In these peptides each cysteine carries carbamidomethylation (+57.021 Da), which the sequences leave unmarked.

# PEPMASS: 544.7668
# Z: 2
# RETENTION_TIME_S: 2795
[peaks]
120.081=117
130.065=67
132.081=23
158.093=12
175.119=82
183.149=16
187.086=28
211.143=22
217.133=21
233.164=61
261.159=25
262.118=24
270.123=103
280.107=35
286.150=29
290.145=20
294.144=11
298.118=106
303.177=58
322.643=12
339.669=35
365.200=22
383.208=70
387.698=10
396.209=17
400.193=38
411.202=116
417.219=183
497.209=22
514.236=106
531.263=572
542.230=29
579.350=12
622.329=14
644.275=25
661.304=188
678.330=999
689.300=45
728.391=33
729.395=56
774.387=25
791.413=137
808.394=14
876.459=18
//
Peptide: [-17.0265]-QWIFNNQR
Match confidence: 0.99
Not ruled out: none in contention
Mods: cyclisation to pyroglutamate on the N-terminus; Theoretical neutral mass: 1087.5199 Da; Matched intensity: 86%; Cleavages seen: 6 of 7; Protein's organism: Homo sapiens; Measured neutral mass: 1087.519 Da; Order not fixed by the main ion series: Q1-W2
What each peak is:
  120.081 immonium F
  158.093 y1-NH3
  175.119 y1
  233.164 IF-CO internal
  261.159 IF internal
  262.118 FN internal
  270.123 a2
  280.107 b2-H2O
  286.150 y2-NH3
  298.118 b2
  303.177 y2
  339.669 y5^2
  383.208 a3
  387.698 y6-NH3^2
  396.209 y6^2
  400.193 y3-NH3
  411.202 b3
  417.219 y3
  514.236 y4-NH3
  531.263 y4
  661.304 y5-NH3
  678.330 y5
  774.387 y6-NH3
  791.413 y6

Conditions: The origin of the sample is Homo sapiens. Fragmentation: HCD.